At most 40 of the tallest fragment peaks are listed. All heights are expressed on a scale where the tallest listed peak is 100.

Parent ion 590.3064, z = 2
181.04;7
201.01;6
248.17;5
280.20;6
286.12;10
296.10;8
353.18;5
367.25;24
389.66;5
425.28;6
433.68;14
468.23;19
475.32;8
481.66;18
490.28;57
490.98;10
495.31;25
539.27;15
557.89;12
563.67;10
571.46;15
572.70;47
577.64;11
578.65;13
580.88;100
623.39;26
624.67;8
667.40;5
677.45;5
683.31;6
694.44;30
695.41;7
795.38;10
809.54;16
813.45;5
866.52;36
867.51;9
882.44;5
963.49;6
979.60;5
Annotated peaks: 181.04 (y1), 280.20 (y2), 367.25 (y3), 495.31 (y4), 623.39 (y5), 694.44 (y6), 809.54 (y7), 866.52 (y8), 433.68 (y8²⁺), 979.60 (y9), 490.28 (y9²⁺), 201.01 (b2), 813.45 (b8), 677.45 (y6-NH3), 296.10 (b3-H2O), 353.18 (b4-H2O), 468.23 (b5-H2O), 539.27 (b6-H2O), 667.40 (b7-H2O), 795.38 (b8-H2O), 882.44 (b9-H2O), 286.12 (a3), 580.88 (parent-H2O²⁺), 695.41 (y6 M+1), 867.51 (y8 M+1)
Matches:
1. EALGDAQQSVR(+6.02) (99%)
Mods: a heavy SILAC label on R11
Molecular formula: C41[13C]6H80N16O19
Precursor mass error: -0.4 ppm
Share of listed intensity explained: 72%
Backbone bonds with an ion: 9 of 10
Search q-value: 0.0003
Protein match: DnaJ homolog subfamily C member 7 (DNAJC7, Q99615)
Residues whose order the peaks leave open: E1-A2

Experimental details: Sample from Homo sapiens. The digestion used trypsin. Instrument used: LTQ Orbitrap Elite. Expect fragment mass errors of up to 0.5 m/z.